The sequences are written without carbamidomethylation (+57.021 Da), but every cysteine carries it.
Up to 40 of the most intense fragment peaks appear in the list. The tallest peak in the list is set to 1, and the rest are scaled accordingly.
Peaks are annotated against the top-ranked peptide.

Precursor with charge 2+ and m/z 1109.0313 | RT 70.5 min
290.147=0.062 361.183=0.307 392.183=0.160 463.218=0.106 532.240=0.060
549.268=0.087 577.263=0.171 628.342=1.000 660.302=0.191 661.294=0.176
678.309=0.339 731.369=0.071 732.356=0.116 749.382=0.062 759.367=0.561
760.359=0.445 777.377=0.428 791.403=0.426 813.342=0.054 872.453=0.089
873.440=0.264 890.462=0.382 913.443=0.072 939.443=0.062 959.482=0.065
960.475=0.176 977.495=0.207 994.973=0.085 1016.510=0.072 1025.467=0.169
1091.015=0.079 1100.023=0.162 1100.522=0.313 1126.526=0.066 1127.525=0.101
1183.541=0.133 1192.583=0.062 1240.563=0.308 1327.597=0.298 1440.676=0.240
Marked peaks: 628.342: y6; 759.367: b7-H2O; 760.359: b7-NH3; 777.377: b7; 791.403: y7; 890.462: b8; 678.309: b6; 1100.522: prec-NH3++; 1240.563: y12; 361.183: y3; 1327.597: y13; 873.440: b8-NH3; 1440.676: y14; 977.495: b9; 660.302: b6-H2O; 960.475: b9-NH3; 577.263: b5; 1025.467: y9; 1100.023: prec-H2O++; 392.183: b3; 1183.541: y11; 463.218: b4; 872.453: b8-H2O; 549.268: a5; 994.973: y19++; 913.443: y18++; 1016.510: b10-H2O; 1126.526: y10; 959.482: b9-H2O; 749.382: a7; 1192.583: b12; 290.147: y2
Top hit: DLYANTVLSGGTSM[+15.9949]YPGIADR - 99%
Modifications: oxidation on M14
Chemical formula: C95H149N25O34S
Theoretical neutral mass: 2216.0419 Da
Precursor mass error: +2.7 ppm
Bonds covered: 15 of 20
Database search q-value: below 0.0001

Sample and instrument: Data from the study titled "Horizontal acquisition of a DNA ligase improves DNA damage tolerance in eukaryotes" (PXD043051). Material from Adineta vaga was analysed. Proteins were cut into peptides with trypsin. Spectra were acquired on timsTOF Pro.